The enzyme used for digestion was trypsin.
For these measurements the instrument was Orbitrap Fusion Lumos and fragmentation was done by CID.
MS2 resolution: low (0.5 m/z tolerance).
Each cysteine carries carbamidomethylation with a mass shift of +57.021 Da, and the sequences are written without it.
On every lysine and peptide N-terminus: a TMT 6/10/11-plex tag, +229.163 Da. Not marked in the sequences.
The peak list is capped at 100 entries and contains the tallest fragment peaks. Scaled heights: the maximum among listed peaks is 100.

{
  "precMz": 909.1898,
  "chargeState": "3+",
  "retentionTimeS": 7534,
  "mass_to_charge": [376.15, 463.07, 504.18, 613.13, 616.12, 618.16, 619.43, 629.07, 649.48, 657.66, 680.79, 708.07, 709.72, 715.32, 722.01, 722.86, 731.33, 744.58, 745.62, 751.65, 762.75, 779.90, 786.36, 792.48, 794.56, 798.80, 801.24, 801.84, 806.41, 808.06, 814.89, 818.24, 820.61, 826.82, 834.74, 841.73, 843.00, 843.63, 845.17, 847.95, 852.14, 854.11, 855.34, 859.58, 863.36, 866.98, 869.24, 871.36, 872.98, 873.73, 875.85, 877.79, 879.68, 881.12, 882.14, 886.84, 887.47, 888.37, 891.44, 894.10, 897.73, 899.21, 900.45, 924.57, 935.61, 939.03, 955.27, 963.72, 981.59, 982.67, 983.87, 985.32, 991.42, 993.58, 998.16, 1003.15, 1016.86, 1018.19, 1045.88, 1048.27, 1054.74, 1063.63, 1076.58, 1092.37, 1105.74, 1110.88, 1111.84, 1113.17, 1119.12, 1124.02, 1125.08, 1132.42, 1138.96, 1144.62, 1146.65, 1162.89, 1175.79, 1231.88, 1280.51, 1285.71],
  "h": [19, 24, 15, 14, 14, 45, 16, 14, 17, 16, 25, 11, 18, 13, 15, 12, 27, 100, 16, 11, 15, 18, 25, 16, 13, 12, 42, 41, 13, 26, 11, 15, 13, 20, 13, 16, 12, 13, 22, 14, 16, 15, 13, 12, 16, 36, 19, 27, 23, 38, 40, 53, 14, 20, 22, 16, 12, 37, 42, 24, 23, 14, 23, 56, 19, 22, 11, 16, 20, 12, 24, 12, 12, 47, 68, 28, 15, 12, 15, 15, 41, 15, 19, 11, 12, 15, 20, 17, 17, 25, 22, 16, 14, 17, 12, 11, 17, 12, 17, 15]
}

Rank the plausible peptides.
GKPYLTLEQLMDFINQK
Chance of being right: 0.99

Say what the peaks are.
mz,ion
744.58,b9++
998.16,b13++
924.57,b12++
993.58,y6
618.16,y3
801.24,b10++
1054.74,b14++
866.98,b11++
731.33,y4
680.79,b8++
1111.84,b15++
376.15,y1
1175.79,b16++
619.43,y8++
504.18,y2

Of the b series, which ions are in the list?
b8, b9, b10, b11, b12, b13, b14, b15 and b16.

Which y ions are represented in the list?
y1, y2, y3, y4, y6 and y8.

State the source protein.
1-phosphatidylinositol 4,5-bisphosphate phosphodiesterase beta-3 (Plcb3, P51432), residues 237 to 253.

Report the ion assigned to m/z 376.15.
The m/z 376.15 peak is y1, meaning the last residue (K), charge 1+.